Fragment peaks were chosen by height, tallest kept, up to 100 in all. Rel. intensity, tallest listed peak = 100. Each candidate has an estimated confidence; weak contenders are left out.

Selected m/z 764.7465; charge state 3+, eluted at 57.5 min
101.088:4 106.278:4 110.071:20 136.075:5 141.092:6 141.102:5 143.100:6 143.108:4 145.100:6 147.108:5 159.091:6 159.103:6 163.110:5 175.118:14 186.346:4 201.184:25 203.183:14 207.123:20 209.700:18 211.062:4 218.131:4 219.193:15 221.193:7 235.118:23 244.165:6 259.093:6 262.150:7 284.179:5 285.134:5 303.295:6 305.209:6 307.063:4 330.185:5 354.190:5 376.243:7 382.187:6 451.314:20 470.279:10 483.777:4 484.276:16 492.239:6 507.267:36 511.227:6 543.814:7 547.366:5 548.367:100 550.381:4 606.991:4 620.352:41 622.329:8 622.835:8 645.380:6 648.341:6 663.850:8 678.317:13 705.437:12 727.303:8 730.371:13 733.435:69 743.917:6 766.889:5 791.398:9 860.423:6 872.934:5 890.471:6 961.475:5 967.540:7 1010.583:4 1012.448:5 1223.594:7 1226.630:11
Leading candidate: (+304.21)-SDLLPHFETDAVDPK(+304.21) [high]
PTMs: an iTRAQ 8-plex tag on the N-terminus and an iTRAQ 8-plex tag on K15; Error: -3.6 ppm; Backbone bonds with an ion: 8 of 14; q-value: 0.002; Order not shown by the fragments: S1-D2, P5-H6, F7-E8, T9-D10, A11-D13
Matched peaks: 451.314 = y1+, 548.367 = y2+, 507.267 = b2+, 620.352 = b3+, 733.435 = b4+, 967.540 = b6+, 484.276 = b6++, 622.329 = b8++, 730.371 = b10++, 872.934 = b13++, 645.380 = y3-H2O+, 663.850 = b9-H2O++, 705.437 = a4+, 207.123 = int. PH-CO, 235.118 = int. PH, 285.134 = int. HF, 382.187 = int. PHF, 511.227 = int. PHFE, 727.303 = int. PHFETD, 110.071 = imm. H, 305.209 = whole tag, 622.835 = b8++ iso1

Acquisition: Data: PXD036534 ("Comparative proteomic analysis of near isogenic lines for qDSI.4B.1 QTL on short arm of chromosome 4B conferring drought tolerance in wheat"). Source species: Triticum aestivum. Conditions of this sample: strain: near-isogenic line pair qDSI.4B.1-8; material: flag leaf; time: 7 days after anthesis; fraction: 8. Protein digestion was performed with trypsin. Acquisition instrument: Q Exactive HF.